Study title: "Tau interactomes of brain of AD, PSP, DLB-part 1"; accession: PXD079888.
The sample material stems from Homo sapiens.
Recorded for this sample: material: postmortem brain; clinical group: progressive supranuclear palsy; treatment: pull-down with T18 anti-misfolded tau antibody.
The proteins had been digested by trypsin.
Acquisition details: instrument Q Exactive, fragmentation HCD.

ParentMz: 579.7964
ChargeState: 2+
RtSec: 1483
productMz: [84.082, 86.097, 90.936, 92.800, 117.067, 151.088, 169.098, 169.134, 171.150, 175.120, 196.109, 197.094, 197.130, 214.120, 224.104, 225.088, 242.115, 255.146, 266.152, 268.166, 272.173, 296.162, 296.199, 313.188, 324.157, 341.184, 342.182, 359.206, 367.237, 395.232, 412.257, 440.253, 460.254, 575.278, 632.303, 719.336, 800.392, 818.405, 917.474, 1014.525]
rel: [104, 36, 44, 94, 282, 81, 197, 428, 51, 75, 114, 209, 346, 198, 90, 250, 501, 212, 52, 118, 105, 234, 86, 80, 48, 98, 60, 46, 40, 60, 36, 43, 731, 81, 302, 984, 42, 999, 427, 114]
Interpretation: (cam)-SPVVSGDTSPR
Confidence: likely, 80%
Precursor neutral mass: 1157.578 Da
Peak assignments: y(8) = 818.41, y(7) = 719.34, y(4) = 460.25, b(2) = 242.12, internal-PV-CO = 169.13, y(9) = 917.47, internal-PV = 197.13, y(6) = 632.30, a(1) = 117.07, y(2)-NH3 = 255.15, a(2) = 214.12, y(10) = 1014.53, y(2) = 272.17, b(3) = 341.18, b(2)-H2O = 224.10, internal-PVV = 296.20, y(5) = 575.28, a(3) = 313.19, y(1) = 175.12, y(3)-NH3 = 342.18, y(3) = 359.21, b(4) = 440.25, a(4) = 412.26